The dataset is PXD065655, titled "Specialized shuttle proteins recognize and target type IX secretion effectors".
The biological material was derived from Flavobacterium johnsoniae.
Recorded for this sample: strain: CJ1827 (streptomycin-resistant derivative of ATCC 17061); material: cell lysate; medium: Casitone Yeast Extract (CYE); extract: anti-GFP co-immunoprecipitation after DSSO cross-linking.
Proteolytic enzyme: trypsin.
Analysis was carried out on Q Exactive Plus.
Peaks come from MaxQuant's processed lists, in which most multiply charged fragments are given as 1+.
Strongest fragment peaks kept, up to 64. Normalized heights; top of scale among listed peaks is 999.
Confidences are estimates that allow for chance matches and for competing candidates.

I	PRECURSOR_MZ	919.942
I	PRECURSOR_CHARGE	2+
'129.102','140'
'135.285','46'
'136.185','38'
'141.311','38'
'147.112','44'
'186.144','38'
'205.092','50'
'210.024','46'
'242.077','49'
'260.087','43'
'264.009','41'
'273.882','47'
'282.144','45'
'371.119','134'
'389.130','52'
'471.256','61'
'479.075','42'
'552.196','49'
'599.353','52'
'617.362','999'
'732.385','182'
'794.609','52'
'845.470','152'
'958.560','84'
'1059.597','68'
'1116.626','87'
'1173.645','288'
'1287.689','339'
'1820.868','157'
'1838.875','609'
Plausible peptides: {"DGSEYNGGTILDPTSGKK": "almost certain, 99%"}
Modified residues: none
Neutral mass: 1837.869 Da
Fragment matches: 147.112 [y1], 617.362 [y6], 732.385 [y7], 845.470 [y8], 958.560 [y9], 1059.597 [y10], 1116.626 [y11], 1173.645 [y12], 1287.689 [y13], 260.087 [b3], 389.130 [b4], 552.196 [b5], 129.102 [y1-18], 599.353 [y6-18], 242.077 [b3-18], 371.119 [b4-18], 1838.875 [precursor], 471.256 [PTSGK internal]